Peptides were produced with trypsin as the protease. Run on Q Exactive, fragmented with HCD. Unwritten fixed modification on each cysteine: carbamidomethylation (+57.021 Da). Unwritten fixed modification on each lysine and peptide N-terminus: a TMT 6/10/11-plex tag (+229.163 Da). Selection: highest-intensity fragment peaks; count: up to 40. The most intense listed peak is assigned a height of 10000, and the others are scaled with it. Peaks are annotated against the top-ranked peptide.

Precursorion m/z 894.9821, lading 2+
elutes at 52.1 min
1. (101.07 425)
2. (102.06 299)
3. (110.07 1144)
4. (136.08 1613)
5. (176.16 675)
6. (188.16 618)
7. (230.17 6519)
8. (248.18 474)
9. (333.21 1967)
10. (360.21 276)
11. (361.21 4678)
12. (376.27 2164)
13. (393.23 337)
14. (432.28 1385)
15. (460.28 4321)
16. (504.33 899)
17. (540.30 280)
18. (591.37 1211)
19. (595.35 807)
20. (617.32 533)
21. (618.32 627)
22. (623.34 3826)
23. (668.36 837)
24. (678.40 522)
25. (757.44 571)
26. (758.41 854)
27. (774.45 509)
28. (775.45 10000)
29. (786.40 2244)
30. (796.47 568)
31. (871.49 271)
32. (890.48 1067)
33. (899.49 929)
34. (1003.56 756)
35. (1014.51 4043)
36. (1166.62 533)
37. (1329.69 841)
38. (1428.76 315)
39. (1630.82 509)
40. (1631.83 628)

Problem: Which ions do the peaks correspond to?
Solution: 376.27: y1 +K; 504.33: y2 +Q; 591.37: y3 +S; 678.40: y4 +S; 775.45: y5 +P; 890.48: y6 +D; 1003.56: y7 +L; 1166.62: y8 +Y; 1329.69: y9 +Y; 1428.76: y10 +V; 361.21: b1 +M; 460.28: b2 +V; 623.34: b3 +Y; 786.40: b4 +Y; 899.49: b5 +L; 1014.51: b6 +D; 757.44: y5-H2O; 333.21: a1; 432.28: a2; 595.35: a3; 758.41: a4; 871.49: a5; 101.07: Imm-Q; 136.08: Imm-Y; 230.17: cleaved tag

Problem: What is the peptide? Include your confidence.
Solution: MVYYLDPSSQK
Reliability: 99%

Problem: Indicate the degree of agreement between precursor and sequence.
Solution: Theoretical m/z 894.9840; mass error -2.1 ppm.

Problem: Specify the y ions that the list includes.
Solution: y1, y2, y3, y4, y5, y6, y7, y8, y9 and y10.